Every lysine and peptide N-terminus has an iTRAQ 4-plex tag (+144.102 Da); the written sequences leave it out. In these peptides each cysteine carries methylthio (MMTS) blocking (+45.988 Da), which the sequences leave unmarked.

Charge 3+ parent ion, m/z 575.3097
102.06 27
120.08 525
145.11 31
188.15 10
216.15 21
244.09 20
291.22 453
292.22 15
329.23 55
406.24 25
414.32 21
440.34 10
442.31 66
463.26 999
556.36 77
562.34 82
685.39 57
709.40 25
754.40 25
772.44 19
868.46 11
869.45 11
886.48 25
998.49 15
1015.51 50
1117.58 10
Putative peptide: ALLNESNEFVGDK
Match probability: 99%
PTMs: only the fixed ones
Elemental formula: C70[13C]6H122N18[15N]2O25
Calculated mass: 1722.9032 Da
Precursor error: +2.4 ppm
Intensity explained: 97%
Species: Corchorus olitorius
Fragment ions:
463.26: y3+
120.08: F immonium
291.22: y1+
562.34: y4+
556.36: b4+
442.31: b3+
685.39: b5+
329.23: b2+
1015.51: b8+
102.06: E immonium
406.24: y2+
709.40: y5+
886.48: b7+
414.32: a3+
216.15: b1+
244.09: internal NE
772.44: b6+
998.49: b8-NH3+
869.45: b7-NH3+
868.46: b7-H2O+
188.15: a1+

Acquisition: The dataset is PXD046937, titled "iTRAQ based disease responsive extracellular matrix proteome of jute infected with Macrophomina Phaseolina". This sample is of Corchorus olitorius origin. The sample: run type: fraction series; material: seedling extracellular matrix; extract: CaCl2-extracted cell wall proteins; itraq mix: uninfected control (114), Macrophomina phaseolina infected 24 h (115), 48 h (116), 96 h (117); fraction: SCX fraction 1. Proteins were proteolysed with trypsin. Measured on TripleTOF 6600.